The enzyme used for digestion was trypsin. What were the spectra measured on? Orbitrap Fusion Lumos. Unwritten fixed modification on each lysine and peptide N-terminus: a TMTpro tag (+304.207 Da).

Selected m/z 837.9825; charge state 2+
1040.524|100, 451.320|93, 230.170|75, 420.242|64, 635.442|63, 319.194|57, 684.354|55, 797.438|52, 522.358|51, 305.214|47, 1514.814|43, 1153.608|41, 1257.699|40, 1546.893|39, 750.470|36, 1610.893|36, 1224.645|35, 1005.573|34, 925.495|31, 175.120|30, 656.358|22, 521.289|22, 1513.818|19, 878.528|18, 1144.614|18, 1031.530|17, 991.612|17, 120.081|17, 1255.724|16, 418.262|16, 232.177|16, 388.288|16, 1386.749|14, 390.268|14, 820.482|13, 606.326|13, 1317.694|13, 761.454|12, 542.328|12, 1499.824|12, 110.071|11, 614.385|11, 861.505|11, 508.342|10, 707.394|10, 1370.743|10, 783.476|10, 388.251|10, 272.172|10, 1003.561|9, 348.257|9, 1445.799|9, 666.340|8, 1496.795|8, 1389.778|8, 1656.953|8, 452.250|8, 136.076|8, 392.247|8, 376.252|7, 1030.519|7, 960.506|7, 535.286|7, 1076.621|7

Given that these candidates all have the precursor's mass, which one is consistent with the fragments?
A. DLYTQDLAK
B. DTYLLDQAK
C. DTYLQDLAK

Answer: C, DTYLQDLAK.

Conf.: 99%
Identified fragments: y1 (451.32); y2 (522.36); y3 (635.44); y4 (750.47); y5 (878.53); y6 (991.61); y8 (1255.72); b1 (420.24); b2 (521.29); b3 (684.35); b4 (797.44); b5 (925.50); b6 (1040.52); b7 (1153.61); b8 (1224.65); y5-NH3 (861.51); b3-H2O (666.34); a1 (392.25); a3 (656.36); imm(Y) (136.08); whole tag (305.21)